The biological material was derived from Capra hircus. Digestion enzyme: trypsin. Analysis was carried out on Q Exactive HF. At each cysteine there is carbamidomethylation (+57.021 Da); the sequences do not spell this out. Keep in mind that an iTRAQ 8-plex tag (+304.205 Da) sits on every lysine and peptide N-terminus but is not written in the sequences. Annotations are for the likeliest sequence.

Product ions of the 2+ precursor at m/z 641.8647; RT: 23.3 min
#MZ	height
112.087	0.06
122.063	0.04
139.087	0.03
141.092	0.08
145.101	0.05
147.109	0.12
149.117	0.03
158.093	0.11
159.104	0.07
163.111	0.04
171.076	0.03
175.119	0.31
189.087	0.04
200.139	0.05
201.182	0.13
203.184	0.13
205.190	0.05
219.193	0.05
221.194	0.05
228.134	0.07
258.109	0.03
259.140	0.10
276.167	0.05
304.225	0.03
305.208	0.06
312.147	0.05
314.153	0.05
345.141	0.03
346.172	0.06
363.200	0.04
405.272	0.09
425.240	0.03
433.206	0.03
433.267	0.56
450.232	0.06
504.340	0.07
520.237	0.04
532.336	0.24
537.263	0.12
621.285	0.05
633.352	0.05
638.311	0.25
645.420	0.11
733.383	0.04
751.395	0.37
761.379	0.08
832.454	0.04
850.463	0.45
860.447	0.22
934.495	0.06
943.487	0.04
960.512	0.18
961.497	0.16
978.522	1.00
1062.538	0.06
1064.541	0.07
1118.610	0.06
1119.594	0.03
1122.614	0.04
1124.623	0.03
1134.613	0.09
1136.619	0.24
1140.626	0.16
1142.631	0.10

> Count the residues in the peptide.
Its length is 9 residues.

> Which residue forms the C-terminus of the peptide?
R (arginine).

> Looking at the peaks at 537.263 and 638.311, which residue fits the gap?
The residue matching the gap of 101.048 is threonine (T), residue mass 101.048.

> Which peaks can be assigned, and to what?
mz,ion
175.119,y1
276.167,y2
363.200,y3
450.232,y4
537.263,y5
638.311,y6
751.395,y7
850.463,y8
433.267,b1
532.336,b2
645.420,b3
158.093,y1-NH3
259.140,y2-NH3
346.172,y3-NH3
433.206,y4-NH3
520.237,y5-NH3
621.285,y6-NH3
733.383,y7-H2O
832.454,y8-H2O
405.272,a1
504.340,a2
633.352,p-NH3^2
171.076,int TS-H2O
189.087,int TS
112.087,imm R-NH3

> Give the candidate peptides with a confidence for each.
QVITSSSTR
Conf.: high, 99%
Competing matches: none